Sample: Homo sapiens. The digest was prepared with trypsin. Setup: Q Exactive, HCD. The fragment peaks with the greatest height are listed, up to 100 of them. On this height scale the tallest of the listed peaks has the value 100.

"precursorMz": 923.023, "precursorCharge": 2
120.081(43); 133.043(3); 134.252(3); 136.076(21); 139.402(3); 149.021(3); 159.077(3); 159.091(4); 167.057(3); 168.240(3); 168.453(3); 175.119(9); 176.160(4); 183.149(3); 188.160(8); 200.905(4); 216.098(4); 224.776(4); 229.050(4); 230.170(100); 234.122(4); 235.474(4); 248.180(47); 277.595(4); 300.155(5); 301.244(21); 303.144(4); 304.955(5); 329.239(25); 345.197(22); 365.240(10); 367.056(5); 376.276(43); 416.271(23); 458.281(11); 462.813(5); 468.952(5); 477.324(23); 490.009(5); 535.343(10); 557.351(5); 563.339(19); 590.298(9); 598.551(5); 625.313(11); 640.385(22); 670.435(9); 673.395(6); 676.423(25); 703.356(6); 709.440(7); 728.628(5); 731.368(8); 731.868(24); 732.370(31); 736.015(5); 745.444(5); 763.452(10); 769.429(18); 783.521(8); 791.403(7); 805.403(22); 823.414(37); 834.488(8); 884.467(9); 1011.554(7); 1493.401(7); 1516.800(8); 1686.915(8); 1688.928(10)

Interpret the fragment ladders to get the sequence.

The precursor appears at m/z 923.023 with charge 2+; its neutral mass is 1844.031 Da.

y ions in order from the C-terminus, measured from water plus a proton (19.018):
y1 376.276: +357.258 = K(+229.16)
y2 477.324: +101.048 = T
y3 640.385: +163.061 = Y
y4 769.429: +129.044 = E
y6 1011.554: +242.125 = possibly E + L/I (order not shown)
y 1516.800: +505.246 = residues left unassigned
Spacing between the final y ion and MH+: 328.24 = V with the terminal +229.16

b series, reading in from the N-terminus, initial value a proton (1.007):
b1 329.239: +328.232 = V with the terminal +229.16
b2 416.271: +87.032 = S
b3 563.339: +147.068 = F
b4 676.423: +113.084 = L/I
b5 763.452: +87.029 = S
b6 834.488: +71.036 = A

These steps get as far as [TMT6plex]-VSFLSA[242.125]EYTK[TMT6plex], leaving the gaps open. Mass does not tell L from I, so L stands for either.

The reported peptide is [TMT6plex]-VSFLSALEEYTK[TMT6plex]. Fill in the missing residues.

LE weighs 242.127, for the gap of 242.125.
Its calculated mass is 1844.034 Da, and the precursor gives 1844.031.

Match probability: 0.99
Fragment matches: 230.170: intact tag, 376.276: y1, 120.081: F immonium, 329.239: b1, 676.423: b4, 416.271: b2, 477.324: y2, 640.385: y3, 136.076: Y immonium, 301.244: a1, 563.339: b3, 769.429: y4, 535.343: a3, 763.452: b5, 1516.800: y11, 834.488: b6, 1011.554: y6, 745.444: b5-H2O